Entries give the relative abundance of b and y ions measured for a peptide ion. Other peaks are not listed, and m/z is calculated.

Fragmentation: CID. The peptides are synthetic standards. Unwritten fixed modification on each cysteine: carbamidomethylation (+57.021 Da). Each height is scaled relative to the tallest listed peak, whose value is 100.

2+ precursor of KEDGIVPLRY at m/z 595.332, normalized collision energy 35
(182.081;1) y1|(258.145;8) b2|(324.197;1) y5++|(338.182;4) y2|(370.203;1) b7++|(373.172;23) b3|(409.250;1) y7++|(426.745;1) b8++
(430.193;2) b4|(451.266;2) y3|(504.795;21) b9++|(531.285;4) y9++|(543.277;21) b5|(548.319;100) y4|(642.346;33) b6|(647.388;66) y5
(739.398;1) b7|(760.472;10) y6|(817.493;61) y7|(852.483;2) b8|(932.520;57) y8|(1008.584;1) b9|(1061.563;54) y9

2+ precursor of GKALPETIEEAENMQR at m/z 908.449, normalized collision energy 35
(303.178;2) y2|(370.245;12) b4|(434.218;4) y3|(467.298;1) b5|(470.261;1) b9++|(548.261;10) y4|(560.259;1) y9++|(570.301;1) b11++
(596.340;5) b6|(675.304;1) y11++|(677.304;7) y5|(691.844;3) b13++|(697.388;3) b7|(723.830;10) y12++|(748.341;12) y6|(780.372;18) y13++
(810.472;5) b8|(877.383;20) y7|(879.938;7) y15++|(939.515;3) b9|(1006.426;17) y8|(1068.557;4) b10|(1119.510;8) y9|(1139.594;3) b11
(1220.558;17) y10|(1268.637;5) b12|(1349.600;5) y11|(1382.680;2) b13|(1446.653;100) y12|(1513.720;1) b14|(1559.737;4) y13|(1630.774;2) y14
(1641.779;2) b15

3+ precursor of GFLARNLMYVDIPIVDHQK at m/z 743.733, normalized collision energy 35
(264.132;1) y4++|(273.163;1) b5++|(275.171;1) y2|(313.666;1) y5++|(318.181;1) b3|(330.185;1) b6++|(370.208;1) y6++|(389.218;1) b4
(412.230;5) y3|(418.735;35) y7++|(452.247;1) b8++|(475.277;10) y8++|(527.257;6) y4|(532.790;2) y9++|(533.779;16) b9++|(545.319;1) b5
(582.325;5) y10++|(583.313;11) b10++|(626.326;10) y5|(640.826;36) b11++|(659.362;4) b6|(663.856;4) y11++|(697.368;5) b12++|(745.895;1) b13++
(772.446;6) b7|(802.437;2) b14++|(836.462;100) y7|(851.971;2) b15++|(903.487;13) b8|(909.485;2) b16++|(920.991;1) y15++|(949.547;6) y8
(956.509;1) y16++|(978.014;7) b17++|(1013.051;2) y17++|(1042.043;4) b18++|(1064.573;12) y9|(1066.550;13) b9|(1086.585;1) y18++|(1163.642;3) y10
(1165.619;4) b10|(1280.646;14) b11|(1326.705;2) y11|(1393.730;13) b12|(1457.746;1) y12|(1603.866;1) b14

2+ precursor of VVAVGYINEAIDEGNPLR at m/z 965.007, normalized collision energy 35
(270.181;1) b3|(288.203;1) y2|(369.250;5) b4|(385.256;42) y3|(426.271;3) b5|(499.299;16) y4|(556.320;39) y5|(557.280;9) y10++
(589.334;14) b6|(614.302;1) y11++|(670.844;1) y12++|(685.363;31) y6|(702.419;20) b7|(752.376;1) y13++|(780.886;2) y14++|(800.390;100) y7
(816.461;8) b8|(830.420;40) y15++|(913.474;43) y8|(945.504;22) b9|(984.511;53) y9|(1016.541;20) b10|(1113.553;30) y10|(1129.625;40) b11
(1227.596;87) y11|(1244.652;13) b12|(1340.680;40) y12|(1373.695;18) b13|(1430.716;10) b14|(1503.744;17) y13|(1544.759;34) b15|(1560.765;42) y14
(1641.812;1) b16|(1659.834;4) y15|(1730.871;3) y16|(1754.896;6) b17